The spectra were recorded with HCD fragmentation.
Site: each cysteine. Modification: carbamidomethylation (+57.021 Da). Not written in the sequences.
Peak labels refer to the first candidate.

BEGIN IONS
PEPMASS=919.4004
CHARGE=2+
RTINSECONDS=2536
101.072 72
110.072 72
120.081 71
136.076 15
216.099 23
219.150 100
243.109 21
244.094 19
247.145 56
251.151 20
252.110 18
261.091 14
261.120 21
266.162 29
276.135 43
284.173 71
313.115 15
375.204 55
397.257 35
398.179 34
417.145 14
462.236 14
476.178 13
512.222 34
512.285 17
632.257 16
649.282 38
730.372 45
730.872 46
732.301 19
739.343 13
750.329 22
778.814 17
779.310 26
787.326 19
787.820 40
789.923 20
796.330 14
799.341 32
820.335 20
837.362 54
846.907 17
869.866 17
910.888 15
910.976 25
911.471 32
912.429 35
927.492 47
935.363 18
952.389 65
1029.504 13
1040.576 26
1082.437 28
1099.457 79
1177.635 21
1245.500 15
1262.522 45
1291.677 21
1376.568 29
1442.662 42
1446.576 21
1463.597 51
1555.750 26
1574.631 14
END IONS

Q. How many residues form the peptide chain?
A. The peptide has 15 residues.

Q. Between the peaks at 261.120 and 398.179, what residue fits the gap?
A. That is a gap of 137.059, so it matches histidine (H) (residue mass 137.059).

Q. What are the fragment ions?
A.
261.120 y2
398.179 y3
512.222 y4
649.282 y5
750.329 y6
837.362 y7
952.389 y8
1099.457 y9
1262.522 y10
1376.568 y11
1463.597 y12
732.301 y12(2+)
796.330 y13(2+)
869.866 y14(2+)
247.145 b2
375.204 b3
462.236 b4
739.343 b6
243.109 y2-H2O
244.094 y2-NH3
632.257 y5-NH3
820.335 y7-NH3
935.363 y8-NH3
1082.437 y9-NH3
1245.500 y10-NH3
1446.576 y12-NH3
1574.631 y13-NH3
787.326 y13-H2O(2+)
787.820 y13-NH3(2+)
219.150 a2
910.888 precursor-NH3(2+)
216.099 internal QS
252.110 internal HN
276.135 internal FQ
101.072 Imm-Q
110.072 Imm-H
120.081 Imm-F
136.076 Imm-Y

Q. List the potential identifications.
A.
1. VFQSNYFDSTHNHQN, 0.99
Probable second peptide in the scan: MESSINHISQTVDIHK/2 at m/z 919.96, with b2 261.091, y2 284.173, y3 397.257, y4 512.285, b7 799.341, b8 912.429, y8 927.492, y9 1040.576, y10 1177.635, y11 1291.677, b13 1442.662, b14 1555.750